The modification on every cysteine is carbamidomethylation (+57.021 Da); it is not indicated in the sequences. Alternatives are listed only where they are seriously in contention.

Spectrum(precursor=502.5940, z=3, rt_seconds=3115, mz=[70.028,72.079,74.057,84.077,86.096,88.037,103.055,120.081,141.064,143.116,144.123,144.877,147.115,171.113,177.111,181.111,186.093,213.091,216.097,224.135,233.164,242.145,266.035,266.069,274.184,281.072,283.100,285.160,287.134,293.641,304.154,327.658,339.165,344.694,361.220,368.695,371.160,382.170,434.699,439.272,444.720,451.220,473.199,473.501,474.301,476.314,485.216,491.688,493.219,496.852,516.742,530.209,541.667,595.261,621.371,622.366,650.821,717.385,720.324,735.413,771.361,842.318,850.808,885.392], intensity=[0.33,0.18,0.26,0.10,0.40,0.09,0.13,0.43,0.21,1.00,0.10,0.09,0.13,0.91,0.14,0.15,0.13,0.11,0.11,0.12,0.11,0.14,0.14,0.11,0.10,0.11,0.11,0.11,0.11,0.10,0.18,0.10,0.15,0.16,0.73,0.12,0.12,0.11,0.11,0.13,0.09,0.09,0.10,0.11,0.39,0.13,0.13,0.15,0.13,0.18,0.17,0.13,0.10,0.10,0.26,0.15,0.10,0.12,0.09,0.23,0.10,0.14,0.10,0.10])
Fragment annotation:
143.116  a2
171.113  b2
361.220  y3
120.081  imm F
86.096  imm L/I
474.301  y4
621.371  y5
735.413  y6
72.079  imm V
339.165  b4-NH3
181.111  y3^2
242.145  b3
216.097  internal TN
287.134  internal TNA
885.392  b9
771.361  b8
274.184  y2
Proposed peptide: AVANETNANFISVR
Estimated confidence: 0.99
PTMs: none; Elemental formula: C64H104N20O22; Theoretical neutral mass: 1504.7634 Da; Precursor mass error: -2.1 ppm; Explained intensity: 47%; Backbone bonds with an ion: 7 of 13; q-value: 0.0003; From protein: AAA family ATPase (aaa, I3R764); Residues: 515-528

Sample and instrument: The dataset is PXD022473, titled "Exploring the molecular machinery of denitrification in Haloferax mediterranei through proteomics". Taxonomy: Haloferax mediterranei ATCC 33500. The sample: strain: R-4 (ATCC 33500); material: membrane fraction (detergent micelles); genotype: wild type; treatment: anaerobic with 50 mM nitrate (denitrifying); time: 6 days anaerobic incubation; medium: 20% salt water with 0.5% yeast extract; extract: Triton X-100 solubilised membrane proteins; method: reversed-phase peptide LC, positive ESI QTOF, Auto MS/MS. Protease for the digest: trypsin. The fragmentation method was CID.